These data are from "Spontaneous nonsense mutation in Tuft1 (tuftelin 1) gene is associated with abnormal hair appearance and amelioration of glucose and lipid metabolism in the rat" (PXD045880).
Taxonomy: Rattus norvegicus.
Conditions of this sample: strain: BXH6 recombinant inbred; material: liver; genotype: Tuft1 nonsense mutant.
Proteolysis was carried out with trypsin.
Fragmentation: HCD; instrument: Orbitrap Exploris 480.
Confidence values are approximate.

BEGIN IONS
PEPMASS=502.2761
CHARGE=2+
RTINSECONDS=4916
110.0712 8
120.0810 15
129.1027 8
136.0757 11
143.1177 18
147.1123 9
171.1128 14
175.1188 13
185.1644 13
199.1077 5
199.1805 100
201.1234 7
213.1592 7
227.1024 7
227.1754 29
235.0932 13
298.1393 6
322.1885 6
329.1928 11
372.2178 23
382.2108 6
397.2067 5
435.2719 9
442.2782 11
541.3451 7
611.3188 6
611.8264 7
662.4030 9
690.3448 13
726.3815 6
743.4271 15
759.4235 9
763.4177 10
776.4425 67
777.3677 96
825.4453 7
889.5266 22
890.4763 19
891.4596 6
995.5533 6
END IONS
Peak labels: 143.12 int(LG-CO) | 171.11 int(LG) | 175.12 y1 | 185.16 int(VL-CO) | 199.18 a2 | 201.12 int(LS) | 213.16 int(VL) | 227.18 b2 | 329.19 y3 | 442.28 y4 | 541.35 y5 | 690.34 y6 | 777.37 y7
Plausible peptides: {"LLSC[Methylthio]VLGPR": 0.99}
Elemental formula: C43H78N12O11S2
Theoretical neutral mass: 1002.5354 Da
Precursor error: +2.2 ppm
Backbone bonds with an ion: 6 of 8
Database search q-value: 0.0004
Observed mass: 1002.538 Da
Stretches of unproven order: G7-P8